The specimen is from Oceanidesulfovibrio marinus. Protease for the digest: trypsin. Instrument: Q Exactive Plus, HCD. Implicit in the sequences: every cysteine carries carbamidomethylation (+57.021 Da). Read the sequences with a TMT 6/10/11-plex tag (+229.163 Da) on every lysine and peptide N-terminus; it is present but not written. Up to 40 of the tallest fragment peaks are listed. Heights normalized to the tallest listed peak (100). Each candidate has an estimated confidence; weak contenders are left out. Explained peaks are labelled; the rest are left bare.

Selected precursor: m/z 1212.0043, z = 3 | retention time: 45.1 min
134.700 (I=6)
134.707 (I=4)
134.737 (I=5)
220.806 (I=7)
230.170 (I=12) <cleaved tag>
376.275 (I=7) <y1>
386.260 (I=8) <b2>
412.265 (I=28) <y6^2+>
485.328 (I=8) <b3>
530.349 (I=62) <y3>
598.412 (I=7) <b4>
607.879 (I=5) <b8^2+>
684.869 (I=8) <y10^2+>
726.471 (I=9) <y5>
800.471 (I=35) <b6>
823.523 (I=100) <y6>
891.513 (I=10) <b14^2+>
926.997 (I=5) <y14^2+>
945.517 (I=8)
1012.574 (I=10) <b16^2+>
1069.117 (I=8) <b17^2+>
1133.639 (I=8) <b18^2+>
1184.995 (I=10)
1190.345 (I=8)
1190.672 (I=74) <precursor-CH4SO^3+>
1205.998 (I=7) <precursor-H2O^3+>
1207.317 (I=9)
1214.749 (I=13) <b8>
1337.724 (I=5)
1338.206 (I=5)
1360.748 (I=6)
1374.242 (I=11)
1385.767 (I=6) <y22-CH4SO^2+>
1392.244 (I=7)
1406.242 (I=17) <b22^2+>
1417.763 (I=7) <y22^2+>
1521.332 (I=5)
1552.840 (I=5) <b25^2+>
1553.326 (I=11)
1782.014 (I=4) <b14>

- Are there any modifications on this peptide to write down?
  Yes, modified as follows: oxidation on M20.

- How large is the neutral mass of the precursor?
  Applying (m/z − 1.00728) × 3 yields 3632.991 Da.

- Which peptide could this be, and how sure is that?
  GVVLSDGKPVANADLEIEFM(ox)NHPPVPGK (firm, 99%)

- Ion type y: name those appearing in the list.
  y1, y3, y5, y6, y10, y14 and y22.